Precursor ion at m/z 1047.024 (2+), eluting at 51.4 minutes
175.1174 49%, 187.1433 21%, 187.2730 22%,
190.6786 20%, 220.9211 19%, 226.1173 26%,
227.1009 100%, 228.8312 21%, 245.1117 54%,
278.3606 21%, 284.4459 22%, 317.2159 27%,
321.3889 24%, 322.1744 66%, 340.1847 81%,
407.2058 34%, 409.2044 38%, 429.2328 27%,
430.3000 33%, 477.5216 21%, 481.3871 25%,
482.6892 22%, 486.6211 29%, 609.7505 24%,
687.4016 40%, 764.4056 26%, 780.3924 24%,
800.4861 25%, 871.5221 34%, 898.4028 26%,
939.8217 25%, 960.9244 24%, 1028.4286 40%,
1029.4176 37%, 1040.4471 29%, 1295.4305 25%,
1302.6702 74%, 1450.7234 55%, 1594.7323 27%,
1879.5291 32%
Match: [+42.0106]-TTIASQFGMNEALEQLGIK
Posterior probability: 90%
PTMs: acetylation on the N-terminus | Chemical formula: C91H149N23O31S | Monoisotopic mass: 2092.0511 Da | Bond coverage: 8 of 18 | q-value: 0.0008 | From protein: aldehyde dehydrogenase (NAD(+)) (Fjoh_1225, A5FKL2) | Neutral mass: 2092.033 Da
Peak labels: 227.10 -> b2-H2O; 245.11 -> b2; 317.22 -> y3; 340.18 -> b3-H2O; 429.23 -> b4; 430.30 -> y4; 687.40 -> y6; 780.39 -> y14-H2O 2+; 800.49 -> y7; 871.52 -> y8; 1302.67 -> y12

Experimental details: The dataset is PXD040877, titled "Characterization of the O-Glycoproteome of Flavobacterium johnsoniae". This sample is of Flavobacterium johnsoniae UW101 origin. Conditions of this sample: strain: UW101; material: soluble fraction; extract: SDS-PAGE gel bands, trypsin digest. Cleavage enzyme: trypsin. MS instrument: Orbitrap Fusion Lumos.